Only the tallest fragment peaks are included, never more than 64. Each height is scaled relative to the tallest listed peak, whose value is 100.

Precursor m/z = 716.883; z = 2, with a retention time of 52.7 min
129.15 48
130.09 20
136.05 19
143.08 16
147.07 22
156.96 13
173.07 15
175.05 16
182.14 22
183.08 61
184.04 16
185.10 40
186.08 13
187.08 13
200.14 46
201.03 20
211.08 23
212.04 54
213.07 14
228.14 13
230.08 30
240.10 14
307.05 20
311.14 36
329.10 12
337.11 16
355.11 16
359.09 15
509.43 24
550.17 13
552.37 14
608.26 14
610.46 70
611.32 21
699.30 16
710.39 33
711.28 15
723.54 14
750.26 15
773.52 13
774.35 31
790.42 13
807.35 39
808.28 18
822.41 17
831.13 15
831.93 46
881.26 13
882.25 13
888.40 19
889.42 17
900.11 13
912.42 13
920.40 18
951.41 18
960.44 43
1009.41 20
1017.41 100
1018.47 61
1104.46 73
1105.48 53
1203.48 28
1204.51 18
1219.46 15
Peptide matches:
#1 [Carbamidomethyl]-ATVSPLGGGNYAIR: 0.85
Modifications: carbamidomethylation on the N-terminus
Formula: C62H101N19O20
Calculated monoisotopic mass: 1431.7470 Da
Matched intensity: 43%
Source protein: Calponin-homology (CH) domain-containing protein (A0A913WYH0)
Precursor neutral mass: 1431.751 Da
Explained peaks: 129.15 (b1), 136.05 (immonium Y), 156.96 (y1-H2O), 175.05 (y1), 212.04 (b2-H2O), 230.08 (b2), 311.14 (b3-H2O), 329.10 (b3), 359.09 (y3), 509.43 (y10++), 608.26 (b6-H2O), 750.26 (y7), 807.35 (y8), 808.28 (y8 isotope), 920.40 (y9), 1017.41 (y10), 1018.47 (y10 isotope), 1104.46 (y11), 1105.48 (y11 isotope), 1203.48 (y12), 1204.51 (y12 isotope)

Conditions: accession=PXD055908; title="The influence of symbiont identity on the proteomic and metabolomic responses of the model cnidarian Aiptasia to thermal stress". Sample source (organism): Exaiptasia diaphana. Recorded for this sample: material: host tissue fraction (symbionts removed). Protease for the digest: trypsin. Note that the data were acquired on Orbitrap Fusion Lumos with HCD fragmentation. Fragment m/z values are accurate only to about 0.5.